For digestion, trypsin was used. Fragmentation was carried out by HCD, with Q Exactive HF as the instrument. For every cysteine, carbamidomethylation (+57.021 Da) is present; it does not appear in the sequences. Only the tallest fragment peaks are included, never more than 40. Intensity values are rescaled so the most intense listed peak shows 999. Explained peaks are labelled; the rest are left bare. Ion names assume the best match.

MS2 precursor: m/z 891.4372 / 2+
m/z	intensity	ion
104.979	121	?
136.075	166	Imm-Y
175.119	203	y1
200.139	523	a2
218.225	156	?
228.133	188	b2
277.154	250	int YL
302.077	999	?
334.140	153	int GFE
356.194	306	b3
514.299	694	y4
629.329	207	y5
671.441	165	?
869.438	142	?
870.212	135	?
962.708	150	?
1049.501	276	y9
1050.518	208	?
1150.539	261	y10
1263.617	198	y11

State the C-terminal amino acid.
Arginine, R.

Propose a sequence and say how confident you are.
NIQYLTGFESDPIER, 0.99

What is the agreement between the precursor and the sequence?
The deviation from the calculated m/z of 891.4389 is -1.9 ppm.

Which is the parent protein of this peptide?
Peptidase M24 family protein (BSQ49_08325, A0A3Q8CCN5, Liquorilactobacillus hordei), residues 26 to 40.

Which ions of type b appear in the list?
b2 and b3.